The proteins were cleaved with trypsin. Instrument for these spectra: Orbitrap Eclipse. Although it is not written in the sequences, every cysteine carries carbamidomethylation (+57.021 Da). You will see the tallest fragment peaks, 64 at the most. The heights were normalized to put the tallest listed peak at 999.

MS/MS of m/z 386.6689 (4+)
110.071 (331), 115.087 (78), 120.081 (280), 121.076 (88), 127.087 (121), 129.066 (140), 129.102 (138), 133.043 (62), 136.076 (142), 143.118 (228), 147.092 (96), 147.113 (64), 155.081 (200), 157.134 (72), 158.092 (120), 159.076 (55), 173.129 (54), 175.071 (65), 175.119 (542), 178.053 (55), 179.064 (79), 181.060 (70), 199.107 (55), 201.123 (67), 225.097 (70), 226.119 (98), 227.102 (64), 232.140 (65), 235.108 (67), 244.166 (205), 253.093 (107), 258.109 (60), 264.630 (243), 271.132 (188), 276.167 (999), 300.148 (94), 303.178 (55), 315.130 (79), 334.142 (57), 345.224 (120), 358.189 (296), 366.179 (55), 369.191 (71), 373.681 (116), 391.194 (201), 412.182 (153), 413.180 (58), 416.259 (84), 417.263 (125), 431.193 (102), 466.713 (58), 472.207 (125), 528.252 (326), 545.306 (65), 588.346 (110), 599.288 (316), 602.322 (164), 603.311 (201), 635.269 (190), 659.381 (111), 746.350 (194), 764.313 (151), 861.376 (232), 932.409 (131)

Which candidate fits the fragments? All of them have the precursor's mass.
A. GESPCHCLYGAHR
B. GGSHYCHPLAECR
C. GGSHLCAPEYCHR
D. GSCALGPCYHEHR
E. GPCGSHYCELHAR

GGSHLCAPEYCHR, option C. Totals of matched b and y ions: 2 for A, 1 for B, 8 for C, 1 for D and 2 for E.

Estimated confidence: confident
Interpreted peaks: imm. H 110.071; imm. C(cam) 133.043; imm. Y 136.076; y1-NH3+ 158.092; y1+ 175.119; y6++ 431.193; y7++ 466.713; y3+ 472.207; y4+ 635.269; y5+ 764.313; y6+ 861.376; y7+ 932.409